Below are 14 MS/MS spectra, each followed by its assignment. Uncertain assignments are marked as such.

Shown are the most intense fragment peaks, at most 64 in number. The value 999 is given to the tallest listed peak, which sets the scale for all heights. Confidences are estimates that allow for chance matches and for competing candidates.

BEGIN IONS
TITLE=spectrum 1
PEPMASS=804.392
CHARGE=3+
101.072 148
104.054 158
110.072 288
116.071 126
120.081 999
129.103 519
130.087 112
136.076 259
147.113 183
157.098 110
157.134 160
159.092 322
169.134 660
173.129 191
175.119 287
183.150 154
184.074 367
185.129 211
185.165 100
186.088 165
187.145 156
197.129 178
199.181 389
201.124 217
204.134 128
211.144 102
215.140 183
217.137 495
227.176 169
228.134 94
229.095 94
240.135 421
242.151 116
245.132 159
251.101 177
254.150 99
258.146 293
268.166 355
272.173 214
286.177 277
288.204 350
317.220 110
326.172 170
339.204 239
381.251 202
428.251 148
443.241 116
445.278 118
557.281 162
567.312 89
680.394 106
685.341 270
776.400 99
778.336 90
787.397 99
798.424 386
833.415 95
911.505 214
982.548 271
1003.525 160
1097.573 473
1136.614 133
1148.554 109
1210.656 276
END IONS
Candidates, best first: no reliable match

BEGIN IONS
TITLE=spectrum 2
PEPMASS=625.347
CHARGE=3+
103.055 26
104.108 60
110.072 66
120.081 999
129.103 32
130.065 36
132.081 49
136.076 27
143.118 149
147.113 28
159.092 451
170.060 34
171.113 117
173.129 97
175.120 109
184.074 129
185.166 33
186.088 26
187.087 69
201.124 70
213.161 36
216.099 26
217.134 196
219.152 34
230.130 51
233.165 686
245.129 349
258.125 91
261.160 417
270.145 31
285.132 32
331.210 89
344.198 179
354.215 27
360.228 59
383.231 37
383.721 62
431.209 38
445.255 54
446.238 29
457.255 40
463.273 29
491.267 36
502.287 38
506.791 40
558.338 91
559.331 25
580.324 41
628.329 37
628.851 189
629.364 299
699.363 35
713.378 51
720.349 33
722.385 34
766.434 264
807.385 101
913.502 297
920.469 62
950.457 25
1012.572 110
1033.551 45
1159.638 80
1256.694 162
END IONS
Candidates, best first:
1. FLVAWPFVFHAINGVR as its M+1 isotope [fairly confident, 90%]
Monoisotopic mass: 1872.0199 Da
Backbone bonds with an ion: 11 of 15
Peak labels: 120.081 = immonium F, 233.165 = a2+, 159.092 = immonium W, 261.160 = b2+, 245.129 = internal PF, 913.502 = y8+, 766.434 = y7+, 217.134 = internal PF-CO, 628.851 = y11++, 344.198 = internal PFV, 1256.694 = y11+, 143.118 = internal VA-CO, 171.113 = internal VA, 1012.572 = y9+, 175.120 = y1+, 258.125 = internal AW, 558.338 = y5+, 331.210 = y3+, 1159.638 = y10+, 110.072 = immonium H, 383.721 = y7++, 360.228 = b3+, 445.255 = y4+, 713.378 = y12-NH3++, 230.130 = internal AW-CO, 580.324 = y10++, 506.791 = y9++, 457.255 = y8++, 431.209 = internal WPF, 628.329 = internal PFVFH, 491.267 = internal PFVF, 213.161 = internal LV, 699.363 = internal PFVFHA, 185.166 = internal LV-CO

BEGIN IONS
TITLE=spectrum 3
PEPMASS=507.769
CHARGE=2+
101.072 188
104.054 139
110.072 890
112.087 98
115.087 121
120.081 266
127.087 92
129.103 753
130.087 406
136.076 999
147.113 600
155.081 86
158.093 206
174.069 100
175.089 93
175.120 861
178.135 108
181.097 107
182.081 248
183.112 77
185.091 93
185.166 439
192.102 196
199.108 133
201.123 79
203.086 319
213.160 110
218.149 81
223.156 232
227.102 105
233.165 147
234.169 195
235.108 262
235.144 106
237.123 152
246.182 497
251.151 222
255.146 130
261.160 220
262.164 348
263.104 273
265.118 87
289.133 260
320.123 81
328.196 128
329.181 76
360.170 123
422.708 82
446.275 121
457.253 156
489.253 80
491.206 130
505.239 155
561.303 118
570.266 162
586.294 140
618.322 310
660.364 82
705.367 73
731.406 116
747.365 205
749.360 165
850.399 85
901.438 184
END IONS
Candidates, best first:
1. IGPELSNER [fairly confident, 90%]
Monoisotopic mass: 1013.5142 Da
Backbone bonds with an ion: 6 of 8
Protein: N-acetyltransferase B complex non catalytic subunit (NCU02218, Q7S4H5)
Taxon: Neurospora crassa
Peak labels: 175.120 = y1+, 618.322 = y5+, 158.093 = y1-NH3+, 747.365 = y6+, 901.438 = y8+, 505.239 = y4+, 112.087 = immonium R-NH3, 422.708 = y7++

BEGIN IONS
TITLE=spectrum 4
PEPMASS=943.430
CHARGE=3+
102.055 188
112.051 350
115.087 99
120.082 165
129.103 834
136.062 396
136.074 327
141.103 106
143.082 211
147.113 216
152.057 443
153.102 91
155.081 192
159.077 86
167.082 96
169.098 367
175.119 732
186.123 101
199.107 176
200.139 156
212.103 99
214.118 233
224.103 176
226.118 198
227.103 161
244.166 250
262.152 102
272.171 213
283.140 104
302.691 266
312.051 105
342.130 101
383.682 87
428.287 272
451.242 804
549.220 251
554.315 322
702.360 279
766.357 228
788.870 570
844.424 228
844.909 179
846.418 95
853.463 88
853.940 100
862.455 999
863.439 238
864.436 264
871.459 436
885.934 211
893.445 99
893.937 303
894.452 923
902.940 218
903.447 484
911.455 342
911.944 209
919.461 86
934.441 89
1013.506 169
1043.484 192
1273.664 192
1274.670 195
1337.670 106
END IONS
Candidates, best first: not identified

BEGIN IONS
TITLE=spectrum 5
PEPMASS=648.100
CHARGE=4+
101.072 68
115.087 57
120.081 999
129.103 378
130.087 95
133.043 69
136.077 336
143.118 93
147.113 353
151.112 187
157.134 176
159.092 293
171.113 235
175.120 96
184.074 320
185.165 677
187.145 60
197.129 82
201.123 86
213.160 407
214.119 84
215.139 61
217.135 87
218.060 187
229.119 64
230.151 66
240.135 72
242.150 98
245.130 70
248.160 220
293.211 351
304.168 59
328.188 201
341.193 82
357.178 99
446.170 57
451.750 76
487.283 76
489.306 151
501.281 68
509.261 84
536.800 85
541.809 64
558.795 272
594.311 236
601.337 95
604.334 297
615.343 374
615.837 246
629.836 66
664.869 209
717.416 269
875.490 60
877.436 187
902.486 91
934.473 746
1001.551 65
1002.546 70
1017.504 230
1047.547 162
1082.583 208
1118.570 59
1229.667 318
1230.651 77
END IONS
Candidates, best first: no peptide assigned

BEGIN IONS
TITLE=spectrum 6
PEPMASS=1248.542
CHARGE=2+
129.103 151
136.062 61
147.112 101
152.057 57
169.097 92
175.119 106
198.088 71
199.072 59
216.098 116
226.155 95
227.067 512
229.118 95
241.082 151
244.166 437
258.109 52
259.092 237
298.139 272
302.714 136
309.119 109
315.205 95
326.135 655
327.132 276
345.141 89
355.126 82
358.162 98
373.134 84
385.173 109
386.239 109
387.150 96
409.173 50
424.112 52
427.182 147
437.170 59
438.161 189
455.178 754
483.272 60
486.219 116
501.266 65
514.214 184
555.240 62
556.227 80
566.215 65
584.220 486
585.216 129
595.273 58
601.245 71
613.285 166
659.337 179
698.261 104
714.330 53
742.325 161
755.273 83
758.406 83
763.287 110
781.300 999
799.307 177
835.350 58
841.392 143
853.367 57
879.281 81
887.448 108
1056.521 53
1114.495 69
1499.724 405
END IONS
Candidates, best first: not identified

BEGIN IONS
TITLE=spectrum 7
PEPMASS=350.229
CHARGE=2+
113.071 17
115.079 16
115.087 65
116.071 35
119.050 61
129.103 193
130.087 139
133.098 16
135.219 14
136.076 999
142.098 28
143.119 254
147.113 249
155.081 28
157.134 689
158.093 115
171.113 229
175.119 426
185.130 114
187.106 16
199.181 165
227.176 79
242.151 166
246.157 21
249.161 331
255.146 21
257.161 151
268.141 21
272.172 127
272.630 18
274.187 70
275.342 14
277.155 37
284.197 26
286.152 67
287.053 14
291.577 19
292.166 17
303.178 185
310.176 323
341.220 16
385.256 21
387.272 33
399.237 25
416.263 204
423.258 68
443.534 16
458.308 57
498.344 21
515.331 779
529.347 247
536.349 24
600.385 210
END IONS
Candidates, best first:
1. VALIGAR [tentative, 45%]
2. VAILGAR [tentative, 45%]
I/L variants: identical fragment masses.
Peak labels, taking the likeliest candidate: 175.119 = y1+, 143.119 = a2+, 529.347 = y5+, 171.113 = b2+, 600.385 = y6+, 416.263 = y4+, 303.178 = y3+, 242.151 = internal IGA, 158.093 = y1-NH3+, 286.152 = y3-NH3+, 284.197 = b3+, 399.237 = y4-NH3+, 246.157 = y2+

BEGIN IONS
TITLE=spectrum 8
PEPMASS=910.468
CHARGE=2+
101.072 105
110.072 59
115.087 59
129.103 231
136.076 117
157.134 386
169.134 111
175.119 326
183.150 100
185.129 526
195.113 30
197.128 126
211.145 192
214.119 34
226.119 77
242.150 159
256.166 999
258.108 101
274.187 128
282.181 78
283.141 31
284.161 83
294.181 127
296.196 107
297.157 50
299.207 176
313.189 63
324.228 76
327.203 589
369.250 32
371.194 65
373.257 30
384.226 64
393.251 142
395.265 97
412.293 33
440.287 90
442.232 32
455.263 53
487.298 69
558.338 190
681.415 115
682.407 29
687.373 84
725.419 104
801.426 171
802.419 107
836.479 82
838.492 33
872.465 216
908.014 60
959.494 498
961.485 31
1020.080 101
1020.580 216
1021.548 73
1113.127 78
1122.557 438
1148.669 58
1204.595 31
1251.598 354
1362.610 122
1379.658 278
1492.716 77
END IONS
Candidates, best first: unidentified

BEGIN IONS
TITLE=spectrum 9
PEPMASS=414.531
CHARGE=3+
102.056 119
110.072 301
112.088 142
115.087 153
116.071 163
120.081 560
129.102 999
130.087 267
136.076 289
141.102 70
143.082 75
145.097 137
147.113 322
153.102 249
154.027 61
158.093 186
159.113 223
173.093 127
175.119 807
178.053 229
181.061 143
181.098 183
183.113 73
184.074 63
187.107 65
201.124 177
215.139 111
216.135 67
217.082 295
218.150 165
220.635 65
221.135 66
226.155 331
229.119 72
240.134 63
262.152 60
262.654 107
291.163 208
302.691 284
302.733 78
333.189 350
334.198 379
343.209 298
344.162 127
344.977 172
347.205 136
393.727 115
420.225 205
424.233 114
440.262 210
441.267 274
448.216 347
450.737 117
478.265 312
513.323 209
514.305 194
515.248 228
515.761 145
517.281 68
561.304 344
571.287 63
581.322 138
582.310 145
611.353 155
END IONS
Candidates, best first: unidentified

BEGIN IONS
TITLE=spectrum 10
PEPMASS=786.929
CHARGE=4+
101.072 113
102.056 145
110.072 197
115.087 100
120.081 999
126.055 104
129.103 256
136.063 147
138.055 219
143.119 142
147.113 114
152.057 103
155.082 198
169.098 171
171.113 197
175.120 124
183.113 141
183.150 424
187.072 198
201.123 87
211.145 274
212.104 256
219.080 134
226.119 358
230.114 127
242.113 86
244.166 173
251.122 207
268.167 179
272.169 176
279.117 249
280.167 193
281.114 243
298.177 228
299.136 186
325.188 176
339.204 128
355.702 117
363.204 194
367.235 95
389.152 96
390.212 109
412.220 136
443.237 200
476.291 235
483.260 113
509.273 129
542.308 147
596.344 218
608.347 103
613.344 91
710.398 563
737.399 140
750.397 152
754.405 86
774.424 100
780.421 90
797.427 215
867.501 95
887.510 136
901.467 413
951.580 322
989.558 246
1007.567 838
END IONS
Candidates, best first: unassigned

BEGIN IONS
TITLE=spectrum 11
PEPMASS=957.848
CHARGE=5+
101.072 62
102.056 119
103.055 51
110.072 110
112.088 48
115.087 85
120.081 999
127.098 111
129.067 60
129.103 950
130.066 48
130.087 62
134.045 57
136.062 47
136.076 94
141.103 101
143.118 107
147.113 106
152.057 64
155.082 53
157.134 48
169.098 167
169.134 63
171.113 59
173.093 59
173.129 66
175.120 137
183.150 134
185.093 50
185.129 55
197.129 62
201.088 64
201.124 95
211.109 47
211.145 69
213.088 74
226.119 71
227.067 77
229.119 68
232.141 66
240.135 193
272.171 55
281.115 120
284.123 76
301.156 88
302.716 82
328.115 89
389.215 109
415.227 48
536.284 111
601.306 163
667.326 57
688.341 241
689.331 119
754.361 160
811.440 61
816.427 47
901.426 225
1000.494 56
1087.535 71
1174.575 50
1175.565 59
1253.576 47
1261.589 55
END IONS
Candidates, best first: no confident match

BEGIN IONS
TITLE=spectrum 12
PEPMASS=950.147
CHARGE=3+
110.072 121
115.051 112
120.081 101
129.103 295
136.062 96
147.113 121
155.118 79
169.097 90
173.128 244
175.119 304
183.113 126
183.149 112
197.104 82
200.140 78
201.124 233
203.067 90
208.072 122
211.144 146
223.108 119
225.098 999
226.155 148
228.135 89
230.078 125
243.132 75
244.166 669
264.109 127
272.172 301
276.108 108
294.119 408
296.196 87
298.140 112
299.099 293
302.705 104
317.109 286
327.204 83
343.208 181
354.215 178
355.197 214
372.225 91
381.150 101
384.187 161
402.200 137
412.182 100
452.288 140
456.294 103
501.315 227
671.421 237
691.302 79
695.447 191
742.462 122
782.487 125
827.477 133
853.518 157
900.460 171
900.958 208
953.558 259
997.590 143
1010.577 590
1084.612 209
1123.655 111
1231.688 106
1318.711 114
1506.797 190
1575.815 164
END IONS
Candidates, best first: unidentified

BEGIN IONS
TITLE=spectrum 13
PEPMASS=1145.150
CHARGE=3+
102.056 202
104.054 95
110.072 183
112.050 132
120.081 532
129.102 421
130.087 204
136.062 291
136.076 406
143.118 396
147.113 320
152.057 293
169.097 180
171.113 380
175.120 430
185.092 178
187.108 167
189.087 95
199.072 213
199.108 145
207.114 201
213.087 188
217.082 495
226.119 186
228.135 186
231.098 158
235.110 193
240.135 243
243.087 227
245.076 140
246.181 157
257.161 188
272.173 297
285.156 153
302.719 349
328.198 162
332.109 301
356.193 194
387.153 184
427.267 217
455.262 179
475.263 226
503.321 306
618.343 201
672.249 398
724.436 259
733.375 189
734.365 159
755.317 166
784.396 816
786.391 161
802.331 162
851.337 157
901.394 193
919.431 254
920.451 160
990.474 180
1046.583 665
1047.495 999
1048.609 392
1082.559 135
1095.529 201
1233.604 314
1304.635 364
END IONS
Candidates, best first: unidentified

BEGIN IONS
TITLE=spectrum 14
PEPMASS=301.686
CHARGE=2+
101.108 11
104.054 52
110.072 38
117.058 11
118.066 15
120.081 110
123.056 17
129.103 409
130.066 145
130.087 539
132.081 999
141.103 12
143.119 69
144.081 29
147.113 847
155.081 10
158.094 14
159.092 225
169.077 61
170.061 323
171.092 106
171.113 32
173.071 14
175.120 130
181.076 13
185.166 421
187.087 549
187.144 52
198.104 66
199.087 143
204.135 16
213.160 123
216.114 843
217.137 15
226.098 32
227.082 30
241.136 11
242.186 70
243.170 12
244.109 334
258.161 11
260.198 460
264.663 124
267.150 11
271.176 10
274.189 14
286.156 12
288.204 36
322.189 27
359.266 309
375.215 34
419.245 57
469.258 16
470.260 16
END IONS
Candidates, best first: not identified

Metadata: The sample was taken from Neurospora crassa. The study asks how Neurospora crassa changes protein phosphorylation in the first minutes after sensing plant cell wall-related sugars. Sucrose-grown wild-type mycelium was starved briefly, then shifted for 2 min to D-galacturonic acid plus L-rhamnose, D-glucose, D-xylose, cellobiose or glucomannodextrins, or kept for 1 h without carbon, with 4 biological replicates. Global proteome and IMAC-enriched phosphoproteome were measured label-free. The protein sample was treated with trypsin for digestion. Recorded on Q Exactive.